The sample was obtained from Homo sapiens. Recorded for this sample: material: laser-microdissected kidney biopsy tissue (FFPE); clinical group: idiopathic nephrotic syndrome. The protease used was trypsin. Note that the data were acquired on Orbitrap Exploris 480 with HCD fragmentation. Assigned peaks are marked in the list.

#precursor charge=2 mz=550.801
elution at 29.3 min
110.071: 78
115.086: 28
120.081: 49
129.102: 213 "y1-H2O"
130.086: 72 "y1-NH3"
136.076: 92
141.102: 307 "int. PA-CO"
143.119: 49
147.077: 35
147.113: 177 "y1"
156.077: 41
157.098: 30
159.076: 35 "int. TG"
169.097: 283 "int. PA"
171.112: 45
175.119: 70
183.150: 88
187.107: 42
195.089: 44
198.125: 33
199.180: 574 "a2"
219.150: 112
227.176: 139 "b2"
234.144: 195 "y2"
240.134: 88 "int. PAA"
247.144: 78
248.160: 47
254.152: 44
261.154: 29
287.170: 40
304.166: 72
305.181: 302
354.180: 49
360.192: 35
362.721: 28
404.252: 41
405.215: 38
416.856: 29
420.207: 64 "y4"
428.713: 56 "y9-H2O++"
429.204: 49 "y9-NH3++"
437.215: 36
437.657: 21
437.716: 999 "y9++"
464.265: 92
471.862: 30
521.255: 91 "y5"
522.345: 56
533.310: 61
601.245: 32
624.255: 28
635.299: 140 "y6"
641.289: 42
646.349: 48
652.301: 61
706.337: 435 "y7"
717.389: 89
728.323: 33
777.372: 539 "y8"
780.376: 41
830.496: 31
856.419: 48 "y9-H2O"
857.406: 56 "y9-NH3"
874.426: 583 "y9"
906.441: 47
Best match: LIPAANTGESK (confidence 99%)
Bonds covered: 8 of 10
Protein's organism: Homo sapiens
Precursor neutral mass: 1099.587 Da
Cleavage: one end was not made by the enzyme
Stretches of unproven order: G8-E9